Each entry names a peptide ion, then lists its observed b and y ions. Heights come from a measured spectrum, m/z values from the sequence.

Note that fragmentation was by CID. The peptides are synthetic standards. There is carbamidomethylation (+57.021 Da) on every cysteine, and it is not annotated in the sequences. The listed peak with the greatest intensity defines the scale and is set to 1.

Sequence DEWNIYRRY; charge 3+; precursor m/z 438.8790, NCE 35
(182.081 0.039) (y(1))
(245.077 0.101) (b(2))
(247.645 0.004) (y(3)(2+))
(329.177 0.018) (y(4)(2+))
(338.182 0.006) (y(2))
(385.719 0.021) (y(5)(2+))
(431.156 0.011) (b(3))
(442.741 0.021) (y(6)(2+))
(494.283 0.002) (y(3))
(535.780 1.000) (y(7)(2+))
(545.199 0.002) (b(4))
(567.278 0.007) (b(8)(2+))
(600.301 0.013) (y(8)(2+))
(657.347 0.002) (y(4))
(658.283 0.004) (b(5))
(770.431 0.001) (y(5))
(821.346 0.001) (b(6))
(884.474 0.001) (y(6))
(977.448 0.001) (b(7))

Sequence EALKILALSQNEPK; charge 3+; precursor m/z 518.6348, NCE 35
(147.113 0.005) (y(1))
(187.108 0.005) (y(3)(2+))
(201.087 0.018) (b(2))
(244.129 0.278) (y(4)(2+))
(244.166 0.278) (y(2))
(278.179 0.002) (b(5)(2+))
(308.158 0.044) (y(5)(2+))
(314.171 0.006) (b(3))
(334.721 0.015) (b(6)(2+))
(351.674 0.586) (y(6)(2+))
(370.239 0.015) (b(7)(2+))
(373.208 0.071) (y(3))
(408.217 0.327) (y(7)(2+))
(426.781 0.105) (b(8)(2+))
(442.266 0.017) (b(4))
(443.735 0.252) (y(8)(2+))
(470.297 0.114) (b(9)(2+))
(487.251 0.336) (y(4))
(500.277 0.079) (y(9)(2+))
(534.327 0.015) (b(10)(2+))
(555.350 0.007) (b(5))
(556.819 0.056) (y(10)(2+))
(591.348 0.025) (b(11)(2+))
(615.310 0.433) (y(5))
(620.867 0.056) (y(11)(2+))
(655.869 0.127) (b(12)(2+))
(668.434 0.046) (b(6))
(677.409 0.117) (y(12)(2+))
(702.342 1.000) (y(6))
(704.396 0.092) (b(13)(2+))
(712.927 0.021) (y(13)(2+))
(739.471 0.087) (b(7))
(815.426 0.131) (y(7))
(852.555 0.065) (b(8))
(886.463 0.085) (y(8))
(939.587 0.006) (b(9))
(999.547 0.001) (y(9))
(1067.646 0.002) (b(10))

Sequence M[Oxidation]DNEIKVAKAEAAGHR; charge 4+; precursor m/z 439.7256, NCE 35
(147.417 0.001) (y(4)(3+))
(156.593 0.008) (y(2)(2+))
(171.096 0.003) (y(5)(3+))
(175.119 0.056) (y(1))
(185.103 0.025) (y(3)(2+))
(214.110 0.001) (y(6)(3+))
(220.622 0.018) (y(4)(2+))
(256.140 0.038) (y(5)(2+))
(263.070 0.028) (b(2))
(280.488 0.021) (y(8)(3+))
(304.167 0.046) (y(9)(3+))
(312.178 0.028) (y(2))
(320.662 0.013) (y(6)(2+))
(349.183 0.007) (b(9)(3+))
(356.180 0.105) (y(7)(2+))
(369.199 0.142) (y(3))
(372.862 0.013) (b(10)(3+))
(374.171 0.058) (b(6)(2+))
(377.113 0.031) (b(3))
(379.888 0.110) (y(11)(3+))
(415.876 0.074) (b(11)(3+))
(417.582 1.000) (y(12)(3+))
(423.705 0.106) (b(7)(2+))
(439.555 0.001) (b(12)(3+))
(440.236 0.002) (y(4))
(455.746 0.085) (y(9)(2+))
(459.223 0.018) (b(8)(2+))
(460.597 0.046) (y(13)(3+))
(463.234 0.025) (b(13)(3+))
(482.242 0.021) (b(14)(3+))
(498.611 0.368) (y(14)(3+))
(505.281 0.268) (y(10)(2+))
(506.155 0.404) (b(4))
(511.274 0.087) (y(5))
(523.271 0.030) (b(9)(2+))
(527.928 0.092) (b(15)(3+))
(536.953 0.295) (y(15)(3+))
(558.790 0.023) (b(10)(2+))
(569.328 0.082) (y(11)(2+))
(619.239 0.027) (b(5))
(623.311 0.027) (b(11)(2+))
(625.870 0.010) (y(12)(2+))
(640.316 0.014) (y(6))
(658.829 0.006) (b(12)(2+))
(690.391 0.005) (y(13)(2+))
(694.348 0.007) (b(13)(2+))
(711.353 0.018) (y(7))
(722.859 0.007) (b(14)(2+))
(747.334 0.006) (b(6))
(747.413 0.006) (y(14)(2+))
(791.388 0.004) (b(15)(2+))
(839.448 0.001) (y(8))
(846.403 0.002) (b(7))
(917.440 0.007) (b(8))
(1009.554 0.001) (y(10))
(1137.649 0.001) (y(11))

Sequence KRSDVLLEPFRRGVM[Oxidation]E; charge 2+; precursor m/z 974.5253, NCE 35
(285.203 0.006) (b(2))
(295.096 0.001) (y(2))
(372.235 0.007) (b(3))
(451.186 0.002) (y(4))
(471.274 0.013) (b(8)(2+))
(487.262 0.110) (b(4))
(504.258 0.004) (y(8)(2+))
(586.331 0.030) (b(5))
(593.335 0.001) (b(10)(2+))
(607.287 0.013) (y(5))
(625.322 0.003) (y(10)(2+))
(671.385 0.008) (b(11)(2+))
(681.864 0.005) (y(11)(2+))
(699.415 0.027) (b(6))
(731.398 0.019) (y(12)(2+))
(749.436 0.046) (b(12)(2+))
(763.388 0.010) (y(6))
(812.499 0.023) (b(7))
(827.481 0.108) (b(14)(2+))
(832.427 0.014) (y(14)(2+))
(900.999 0.352) (b(15)(2+))
(910.456 1.000) (y(7))
(910.478 1.000) (y(15)(2+))
(941.541 0.220) (b(8))
(1007.509 0.074) (y(8))
(1038.594 0.002) (b(9))
(1136.552 0.006) (y(9))
(1185.663 0.014) (b(10))
(1249.636 0.006) (y(10))
(1341.764 0.015) (b(11))
(1362.720 0.029) (y(11))
(1461.788 0.059) (y(12))
(1497.865 0.001) (b(12))
(1554.886 0.001) (b(13))
(1576.815 0.007) (y(13))
(1653.955 0.002) (b(14))
(1663.847 0.009) (y(14))
(1819.948 0.001) (y(15))